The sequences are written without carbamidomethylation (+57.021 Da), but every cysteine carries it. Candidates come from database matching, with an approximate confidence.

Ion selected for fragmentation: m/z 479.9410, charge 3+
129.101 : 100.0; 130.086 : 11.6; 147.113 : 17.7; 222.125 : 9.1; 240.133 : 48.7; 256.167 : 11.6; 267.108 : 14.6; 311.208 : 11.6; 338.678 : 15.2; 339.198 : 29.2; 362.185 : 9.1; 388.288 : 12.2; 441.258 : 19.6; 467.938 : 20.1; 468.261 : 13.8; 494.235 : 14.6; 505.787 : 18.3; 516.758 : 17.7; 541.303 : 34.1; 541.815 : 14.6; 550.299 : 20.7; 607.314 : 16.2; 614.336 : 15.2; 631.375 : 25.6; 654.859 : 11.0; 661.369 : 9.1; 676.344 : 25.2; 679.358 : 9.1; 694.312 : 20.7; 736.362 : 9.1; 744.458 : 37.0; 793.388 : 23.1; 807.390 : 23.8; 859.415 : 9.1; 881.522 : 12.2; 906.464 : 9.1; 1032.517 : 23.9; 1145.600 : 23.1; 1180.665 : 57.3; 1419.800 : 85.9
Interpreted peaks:
147.113 → y1
388.288 → y3
631.375 → y5
744.458 → y6
881.522 → y7
441.258 → y7^2
505.787 → y8^2
541.303 → y9^2
1180.665 → y10
129.101 → y1-H2O
130.086 → y1-NH3
240.133 → b2-H2O
339.198 → b3-H2O
676.344 → b6-H2O
338.678 → b6-H2O^2
1032.517 → b9-H2O
516.758 → b9-H2O^2
1145.600 → b10-H2O
267.108 → EH internal
494.235 → HLQD internal
Top hit: EKVAEHLQDLKK - firm, 99%
Mods: none; Formula: C63H108N18O20; Theoretical neutral mass: 1436.7987 Da; Precursor mass error: +1.7 ppm; Matched intensity: 61%; Backbone bonds with an ion: 8 of 11; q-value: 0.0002; Observed mass: 1436.801 Da

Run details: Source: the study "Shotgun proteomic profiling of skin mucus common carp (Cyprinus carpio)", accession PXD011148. Biological source: Cyprinus carpio. Recorded for this sample: material: skin mucus; treatment: Ichthyophthirius multifiliis exposure by cohabitation; time: 1 day post-exposure; group: exposed 1 day. The protease used was trypsin. The instrument in this experiment was TripleTOF 5600.